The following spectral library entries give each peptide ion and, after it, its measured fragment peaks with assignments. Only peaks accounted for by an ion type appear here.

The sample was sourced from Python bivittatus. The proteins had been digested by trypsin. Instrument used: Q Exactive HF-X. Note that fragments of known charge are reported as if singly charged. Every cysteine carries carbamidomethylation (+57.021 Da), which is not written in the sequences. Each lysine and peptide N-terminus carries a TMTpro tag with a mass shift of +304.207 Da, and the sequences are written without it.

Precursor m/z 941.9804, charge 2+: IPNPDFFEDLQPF
-----
120.081/36 <immonium F>
166.086/10 <y1>
201.123/6 <int(DL-28)>
212.103/7 <int(PN)>
213.087/15 <int(PD)>
229.118/3 <int(DL)>
242.150/3 <int(LQ)>
245.077/3 <int(ED)>
249.123/2 <int(FE-28)>
263.139/100 <y2>
267.149/4 <int(FF-28)>
277.118/5 <int(FE)>
295.144/4 <int(FF)>
305.214/11 <whole tag>
360.155/12 <int(PDF)>
373.187/9 <y3-18>
374.134/2 <int(FED-18)>
374.171/2 <y3-17>
390.304/17 <a1>
392.145/12 <int(FED)>
418.298/94 <b1>
424.183/10 <int(FFE)>
507.223/3 <int(PDFF)>
539.214/4 <int(DFFE)>
571.251/4 <int(PNPDF)>
601.399/3 <a3>
629.394/55 <b3>
636.265/4 <int(PDFFE)>
718.318/2 <int(PNPDFF)>
751.294/14 <int(PDFFED)>
824.447/4 <b5-17>
841.473/56 <b5>
960.548/4 <a6>
988.541/28 <b6>
1107.613/2 <a7>
1135.610/6 <b7>
1264.649/3 <b8>
1379.680/15 <b9>
1492.764/4 <b10>
1620.818/3 <b11>
-----
Conf.: 99%